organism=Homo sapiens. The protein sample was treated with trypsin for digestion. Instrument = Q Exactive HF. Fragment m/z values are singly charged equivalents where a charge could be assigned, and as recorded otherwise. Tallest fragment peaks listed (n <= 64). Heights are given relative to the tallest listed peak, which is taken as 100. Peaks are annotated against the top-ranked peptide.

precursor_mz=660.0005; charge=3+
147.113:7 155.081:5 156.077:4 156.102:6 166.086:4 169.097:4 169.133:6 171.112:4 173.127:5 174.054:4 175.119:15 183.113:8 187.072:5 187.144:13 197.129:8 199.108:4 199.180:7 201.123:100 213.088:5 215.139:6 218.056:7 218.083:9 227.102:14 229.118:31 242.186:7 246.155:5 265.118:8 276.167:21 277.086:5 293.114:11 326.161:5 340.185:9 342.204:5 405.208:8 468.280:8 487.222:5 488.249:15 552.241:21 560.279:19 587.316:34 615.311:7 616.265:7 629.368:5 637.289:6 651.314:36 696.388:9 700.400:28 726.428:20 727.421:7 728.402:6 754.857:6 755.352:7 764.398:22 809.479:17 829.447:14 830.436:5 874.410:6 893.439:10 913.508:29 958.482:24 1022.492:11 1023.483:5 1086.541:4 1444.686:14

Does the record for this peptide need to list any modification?
Yes, it has oxidation on M8 and oxidation on M13.

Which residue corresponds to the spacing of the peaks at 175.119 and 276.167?
The observed gap, 101.048, agrees with the residue mass of threonine (T), 101.048.

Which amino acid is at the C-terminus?
Arginine, symbol R.

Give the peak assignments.
175.119,y1
276.167,y2
405.208,y3
552.241,y4
651.314,y5
326.161,y5++
764.398,y6
893.439,y7
1022.492,y8
754.857,y12++
229.118,b2
342.204,b3
696.388,b6
809.479,b7
488.249,y4-CH4SO
587.316,y5-CH4SO
700.400,y6-CH4SO
829.447,y7-CH4SO
958.482,y8-CH4SO
340.185,b6-NH3++
201.123,a2
199.108,int. PE-CO
227.102,int. PE
242.186,int. LK
277.086,int. M(+15.99)E
468.280,int. LKPE
487.222,int. PEIM(+15.99)
616.265,int. PEIM(+15.99)E
755.352,y12++ M+1

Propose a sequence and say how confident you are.
DILKPEIM(+15.99)EEIVM(+15.99)ETR (near certain)

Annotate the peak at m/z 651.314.
m/z 651.314 is due to y5, that is, the last 5 residues (VMETR), charge 1+.

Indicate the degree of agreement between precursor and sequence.
Calculated m/z 660.0006 implies an error of -0.1 ppm.